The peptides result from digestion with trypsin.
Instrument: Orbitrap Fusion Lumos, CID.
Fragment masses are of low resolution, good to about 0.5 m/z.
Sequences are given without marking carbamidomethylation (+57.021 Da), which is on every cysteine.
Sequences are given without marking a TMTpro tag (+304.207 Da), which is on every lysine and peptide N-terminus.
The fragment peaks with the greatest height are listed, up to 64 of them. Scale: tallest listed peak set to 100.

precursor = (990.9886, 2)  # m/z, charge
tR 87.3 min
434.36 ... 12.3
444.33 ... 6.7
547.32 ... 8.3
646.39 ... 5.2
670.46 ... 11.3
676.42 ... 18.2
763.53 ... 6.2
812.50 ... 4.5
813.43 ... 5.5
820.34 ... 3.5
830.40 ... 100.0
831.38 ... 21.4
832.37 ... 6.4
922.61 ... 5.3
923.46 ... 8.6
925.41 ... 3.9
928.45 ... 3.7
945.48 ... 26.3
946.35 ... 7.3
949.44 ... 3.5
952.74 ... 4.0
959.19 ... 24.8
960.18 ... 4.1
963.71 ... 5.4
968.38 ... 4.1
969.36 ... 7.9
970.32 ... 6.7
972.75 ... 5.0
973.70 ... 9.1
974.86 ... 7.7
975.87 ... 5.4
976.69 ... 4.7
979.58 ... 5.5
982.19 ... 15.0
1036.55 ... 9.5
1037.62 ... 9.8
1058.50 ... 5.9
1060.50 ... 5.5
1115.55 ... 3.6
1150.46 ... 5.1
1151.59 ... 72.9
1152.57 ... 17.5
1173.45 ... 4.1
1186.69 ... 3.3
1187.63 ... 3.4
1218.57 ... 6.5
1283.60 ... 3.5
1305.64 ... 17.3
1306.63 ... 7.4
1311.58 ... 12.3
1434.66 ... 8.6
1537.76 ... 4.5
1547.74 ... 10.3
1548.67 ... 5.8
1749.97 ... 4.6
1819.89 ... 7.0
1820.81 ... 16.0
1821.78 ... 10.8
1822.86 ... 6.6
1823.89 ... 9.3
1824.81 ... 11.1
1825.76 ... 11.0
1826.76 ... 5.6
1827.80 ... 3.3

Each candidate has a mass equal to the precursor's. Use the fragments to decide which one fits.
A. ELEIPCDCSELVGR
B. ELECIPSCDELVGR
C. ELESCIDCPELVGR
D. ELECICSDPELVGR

C, ELESCIDCPELVGR. Ion matches (b and y): 10 for A, 10 for B, 19 for C and 12 for D.

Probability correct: 99%
Interpreted peaks:
  444.33 y4
  670.46 y6
  830.40 y7
  945.48 y8
  1058.50 y9
  1218.57 y10
  1305.64 y11
  1434.66 y12
  1547.74 y13
  434.36 b1
  547.32 b2
  676.42 b3
  763.53 b4
  923.46 b5
  1036.55 b6
  1151.59 b7
  1311.58 b8
  1537.76 b10
  1749.97 b12
  812.50 y7-18
  813.43 y7-17
  928.45 y8-17
  1283.60 a8
  982.19 p-18^2
  831.38 y7 isotope
  946.35 y8 isotope
  1152.57 b7 isotope
  1306.63 y11 isotope
  1548.67 y13 isotope